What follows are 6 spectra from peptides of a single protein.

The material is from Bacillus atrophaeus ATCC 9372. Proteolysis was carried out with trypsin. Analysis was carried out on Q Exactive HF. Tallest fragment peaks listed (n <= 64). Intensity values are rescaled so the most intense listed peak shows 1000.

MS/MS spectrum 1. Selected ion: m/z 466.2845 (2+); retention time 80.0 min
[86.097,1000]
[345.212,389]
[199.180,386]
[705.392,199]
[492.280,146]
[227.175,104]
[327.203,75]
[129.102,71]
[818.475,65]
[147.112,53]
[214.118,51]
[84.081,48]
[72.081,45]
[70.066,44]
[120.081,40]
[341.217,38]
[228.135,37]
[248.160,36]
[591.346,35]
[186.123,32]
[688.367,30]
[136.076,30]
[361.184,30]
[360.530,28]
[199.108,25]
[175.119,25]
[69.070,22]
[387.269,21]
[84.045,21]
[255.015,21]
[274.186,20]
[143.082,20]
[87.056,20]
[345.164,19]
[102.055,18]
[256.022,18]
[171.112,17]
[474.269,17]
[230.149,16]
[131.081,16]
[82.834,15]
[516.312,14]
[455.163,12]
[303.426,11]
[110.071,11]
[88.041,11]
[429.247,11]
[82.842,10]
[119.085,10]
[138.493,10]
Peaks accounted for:
ion	m/z
y1	147.11
y2	248.16
y3	345.21
y4	492.28
y5	591.35
y6	705.39
y7	818.48
b2	227.18
b3	341.22
y1-H2O	129.10
y2-H2O	230.15
y3-H2O	327.20
y4-H2O	474.27
y6-NH3	688.37
a2	199.18
int. PT-CO	171.11
int. NV-CO	186.12
int. PT	199.11
int. NV	214.12
int. LN	228.14
int. NVF	361.18
immonium P	70.07
immonium V	72.08
immonium K-NH3	84.08
immonium L/I	86.10
immonium N	87.06
immonium F	120.08
Sequence: ILNVFPTK (prob. 0.99)

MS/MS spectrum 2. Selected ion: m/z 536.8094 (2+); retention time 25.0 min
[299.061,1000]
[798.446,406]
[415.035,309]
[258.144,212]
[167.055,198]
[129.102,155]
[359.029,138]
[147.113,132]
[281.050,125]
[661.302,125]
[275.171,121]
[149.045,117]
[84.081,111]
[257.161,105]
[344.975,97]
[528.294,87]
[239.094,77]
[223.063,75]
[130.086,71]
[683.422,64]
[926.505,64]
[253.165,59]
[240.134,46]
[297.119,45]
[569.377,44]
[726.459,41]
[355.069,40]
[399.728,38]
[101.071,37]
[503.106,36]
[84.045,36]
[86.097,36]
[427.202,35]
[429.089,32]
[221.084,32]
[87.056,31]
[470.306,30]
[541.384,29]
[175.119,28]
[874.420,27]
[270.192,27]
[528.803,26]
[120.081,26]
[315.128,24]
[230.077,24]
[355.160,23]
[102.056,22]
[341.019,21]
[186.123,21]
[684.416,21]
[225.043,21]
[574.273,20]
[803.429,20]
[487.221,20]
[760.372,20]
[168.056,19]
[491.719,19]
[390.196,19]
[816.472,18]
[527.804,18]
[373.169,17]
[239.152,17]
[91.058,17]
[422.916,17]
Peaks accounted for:
ion	m/z
y1	147.11
y2	275.17
y3	390.20
y7	803.43
b2	270.19
b4	470.31
b5	569.38
b6	683.42
b7	798.45
b7²⁺	399.73
b8	926.51
y1-H2O	129.10
y1-NH3	130.09
y2-H2O	257.16
y2-NH3	258.14
y3-NH3	373.17
b2-NH3	253.17
a5	541.38
precursor-H2O²⁺	527.80
precursor-NH3²⁺	528.29
immonium Q-NH3	84.05
immonium K-NH3	84.08
immonium L/I	86.10
immonium N	87.06
immonium Q	101.07
Sequence: LRVTVNDQK (prob. 0.99)
Another precursor seems to contribute: EANVSFHDR, 2+, precursor 537.75. Ions: y1 175.12, b3 315.13, y3 427.20, y4 574.27, y5 661.30, y6 760.37, y7 874.42

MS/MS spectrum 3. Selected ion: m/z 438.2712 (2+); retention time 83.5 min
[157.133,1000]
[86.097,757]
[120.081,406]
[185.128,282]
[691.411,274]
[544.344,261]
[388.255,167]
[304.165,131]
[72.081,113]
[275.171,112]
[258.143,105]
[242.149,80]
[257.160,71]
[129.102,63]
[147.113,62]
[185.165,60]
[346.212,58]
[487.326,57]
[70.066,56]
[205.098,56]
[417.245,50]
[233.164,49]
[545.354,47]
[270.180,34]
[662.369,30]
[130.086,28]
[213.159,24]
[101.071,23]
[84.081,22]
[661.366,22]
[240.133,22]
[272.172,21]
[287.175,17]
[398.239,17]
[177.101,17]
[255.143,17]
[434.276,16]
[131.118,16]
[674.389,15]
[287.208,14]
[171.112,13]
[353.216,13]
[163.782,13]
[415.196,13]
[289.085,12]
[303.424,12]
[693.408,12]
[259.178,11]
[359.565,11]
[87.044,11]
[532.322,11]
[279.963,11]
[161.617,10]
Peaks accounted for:
ion	m/z
y1	147.11
y2	275.17
y3	388.26
y4	487.33
y5	544.34
y6	691.41
y6²⁺	346.21
b2	185.13
y1-H2O	129.10
y1-NH3	130.09
y2-H2O	257.16
y2-NH3	258.14
y6-NH3	674.39
a2	157.13
int. FG-CO	177.10
int. VL-CO	185.17
int. FG	205.10
int. VL	213.16
int. LQ	242.15
int. GVL	270.18
int. FGV	304.17
int. GVLQ	398.24
immonium V	72.08
immonium K-NH3	84.08
immonium L/I	86.10
immonium Q	101.07
immonium F	120.08
Sequence: ALFGVLQK (prob. 0.99)

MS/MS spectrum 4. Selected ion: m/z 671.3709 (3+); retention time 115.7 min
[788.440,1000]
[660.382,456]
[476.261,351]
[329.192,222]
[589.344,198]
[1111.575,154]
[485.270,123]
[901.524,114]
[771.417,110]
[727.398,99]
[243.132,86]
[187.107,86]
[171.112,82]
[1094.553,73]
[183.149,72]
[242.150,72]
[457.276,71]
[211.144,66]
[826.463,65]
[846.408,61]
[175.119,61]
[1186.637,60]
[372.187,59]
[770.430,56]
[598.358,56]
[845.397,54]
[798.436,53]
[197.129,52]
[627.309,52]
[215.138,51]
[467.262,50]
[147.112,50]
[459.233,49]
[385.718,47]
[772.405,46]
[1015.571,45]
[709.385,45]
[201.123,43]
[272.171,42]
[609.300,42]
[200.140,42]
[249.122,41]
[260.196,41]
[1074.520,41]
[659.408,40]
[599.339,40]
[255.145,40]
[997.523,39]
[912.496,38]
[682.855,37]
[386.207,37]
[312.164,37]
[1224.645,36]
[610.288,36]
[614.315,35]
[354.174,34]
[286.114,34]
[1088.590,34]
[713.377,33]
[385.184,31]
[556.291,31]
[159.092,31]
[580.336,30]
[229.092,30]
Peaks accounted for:
ion	m/z
y1	175.12
y2	272.17
y3	329.19
y4	476.26
y5	589.34
y6	660.38
y7	788.44
y8	901.52
y9	1015.57
y11	1186.64
b2	171.11
b3	242.15
b5	386.21
b6	485.27
b7	598.36
b8	727.40
b9	826.46
b11	997.52
b12	1111.58
b13	1224.65
y2-NH3	255.15
y3-NH3	312.16
y4-NH3	459.23
y7-NH3	771.42
y18-H2O²⁺	912.50
b6-H2O	467.26
b8-H2O	709.39
b12-NH3	1094.55
a6	457.28
int. LE-CO	215.14
int. NN	229.09
int. LE	243.13
int. GNN	286.11
int. VGNN	385.18
Sequence: LGASGVLEVGNNIQAIFGPR (prob. 0.99)

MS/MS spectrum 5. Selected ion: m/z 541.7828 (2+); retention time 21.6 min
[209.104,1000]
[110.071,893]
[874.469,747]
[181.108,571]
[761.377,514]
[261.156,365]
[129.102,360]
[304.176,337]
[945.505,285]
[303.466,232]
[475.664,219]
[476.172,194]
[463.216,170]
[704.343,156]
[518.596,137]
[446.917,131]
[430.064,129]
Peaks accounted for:
ion	m/z
y3	261.16
y5	463.22
y8	761.38
y9	874.47
y10	945.51
b2	209.10
y1-H2O	129.10
b3-H2O	304.18
a2	181.11
immonium H	110.07
Sequence: HAIGLQSDGGK (prob. 0.99)

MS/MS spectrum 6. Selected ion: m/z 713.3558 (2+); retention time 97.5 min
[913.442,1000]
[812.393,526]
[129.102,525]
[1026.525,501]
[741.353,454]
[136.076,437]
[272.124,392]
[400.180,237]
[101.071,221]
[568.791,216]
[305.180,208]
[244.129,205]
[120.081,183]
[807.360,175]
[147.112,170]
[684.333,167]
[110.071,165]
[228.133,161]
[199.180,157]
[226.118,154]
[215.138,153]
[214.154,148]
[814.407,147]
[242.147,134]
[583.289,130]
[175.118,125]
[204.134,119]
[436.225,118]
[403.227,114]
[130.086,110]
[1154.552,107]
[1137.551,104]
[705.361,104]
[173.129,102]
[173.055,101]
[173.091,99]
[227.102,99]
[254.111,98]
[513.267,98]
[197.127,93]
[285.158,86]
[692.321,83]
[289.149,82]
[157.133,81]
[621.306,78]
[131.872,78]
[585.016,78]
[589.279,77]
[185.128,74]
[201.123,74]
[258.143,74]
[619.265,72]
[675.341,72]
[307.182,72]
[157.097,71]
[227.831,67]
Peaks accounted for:
ion	m/z
y1	147.11
y2	204.13
y3	305.18
y4	436.23
y5	583.29
y6	684.33
y7	741.35
y8	812.39
y9	913.44
y10	1026.53
b2	173.06
b3	272.12
b4	400.18
b5	513.27
y1-H2O	129.10
y1-NH3	130.09
y11-NH3	1137.55
y11-H2O²⁺	568.79
b3-H2O	254.11
a3	244.13
int. GV	157.10
int. TA	173.09
int. LT-H2O	197.13
int. QL-CO	214.15
int. LT	215.14
int. VQ	228.13
int. QL	242.15
immonium Q	101.07
immonium F	120.08
Sequence: DGVQLTAGTFMTGK (prob. 0.99)

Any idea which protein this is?
PTS system glucose-specific transporter subunit IICBA (BATR1942_04710, A0ABM5LVL4).

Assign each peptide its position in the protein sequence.
ALFGVLQK (4-11), DGVQLTAGTFMTGK (274-287), LRVTVNDQK (465-473), LGASGVLEVGNNIQAIFGPR (483-502), ILNVFPTK (597-604), HAIGLQSDGGK (605-615).

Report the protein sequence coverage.
Coverage 10% (70/699 residues).